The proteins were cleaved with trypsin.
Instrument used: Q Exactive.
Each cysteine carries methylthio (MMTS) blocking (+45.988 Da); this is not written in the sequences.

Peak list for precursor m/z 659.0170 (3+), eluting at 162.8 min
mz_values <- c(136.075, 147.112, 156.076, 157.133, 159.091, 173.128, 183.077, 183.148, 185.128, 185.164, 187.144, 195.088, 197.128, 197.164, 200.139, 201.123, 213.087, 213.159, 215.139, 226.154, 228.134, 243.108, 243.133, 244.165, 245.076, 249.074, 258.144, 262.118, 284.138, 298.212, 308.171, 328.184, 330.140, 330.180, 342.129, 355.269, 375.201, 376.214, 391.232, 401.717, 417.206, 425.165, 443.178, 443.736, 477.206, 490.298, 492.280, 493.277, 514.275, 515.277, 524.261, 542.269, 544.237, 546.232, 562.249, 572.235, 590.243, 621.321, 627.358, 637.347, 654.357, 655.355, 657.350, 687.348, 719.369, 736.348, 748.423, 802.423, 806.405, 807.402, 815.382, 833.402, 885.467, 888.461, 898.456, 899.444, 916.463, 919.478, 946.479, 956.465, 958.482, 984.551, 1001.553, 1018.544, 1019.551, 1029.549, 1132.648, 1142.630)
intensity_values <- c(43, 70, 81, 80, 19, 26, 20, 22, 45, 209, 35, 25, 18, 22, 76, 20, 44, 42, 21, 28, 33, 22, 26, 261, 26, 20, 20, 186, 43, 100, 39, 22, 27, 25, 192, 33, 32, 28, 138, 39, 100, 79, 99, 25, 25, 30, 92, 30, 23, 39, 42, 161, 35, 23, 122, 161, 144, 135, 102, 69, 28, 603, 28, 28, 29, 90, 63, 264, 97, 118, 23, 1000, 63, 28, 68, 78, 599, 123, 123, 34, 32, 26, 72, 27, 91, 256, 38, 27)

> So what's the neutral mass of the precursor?
The calculation (m/z − 1.00728) × 3 returns 1974.029 Da.

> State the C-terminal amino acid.
K, that is, lysine.

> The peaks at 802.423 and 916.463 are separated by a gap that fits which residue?
The match is asparagine (N): gap 114.040, residue mass 114.043.

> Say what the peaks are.
y1+ +K at 147.112, y2+ +P at 244.165, y3+ +F at 391.232, y4+ +T at 492.280, y5+ +E at 621.321, y6+ +D at 736.348, y7+ +P at 833.402, y7++ at 417.206, y8+ +I at 946.479, b2+ +HG at 195.088, b3+ +I at 308.171, b5+ +SF at 542.269, b6+ +L at 655.355, b6++ at 328.184, b7+ +F at 802.423, b7++ at 401.717, b8+ +N at 916.463, b9+ +L at 1029.549, b9++ at 515.277, b10+ +I at 1142.630, y2-H2O+ at 226.154, b5-H2O+ at 524.261, b6-H2O+ at 637.347, b8-H2O+ at 898.456, b8-NH3+ at 899.444, a5+ at 514.275, a6+ at 627.358, a9+ at 1001.553, int(IS-CO) at 173.128, int(NL-CO) at 200.139, int(IS) at 201.123, int(PD) at 213.087, int(NL) at 228.134, int(DE) at 245.076, int(GIS) at 258.144, int(FN) at 262.118, int(PDE) at 342.129, int(LFN) at 375.201, int(PDET) at 443.178, int(PDETF) at 590.243

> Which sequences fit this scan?
HGISFLFNLIPDETFPK - 0.99

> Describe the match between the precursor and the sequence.
The theoretical m/z is 659.0156, which gives an error of +2.1 ppm.

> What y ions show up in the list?
y1, y2, y3, y4, y5, y6, y7 and y8.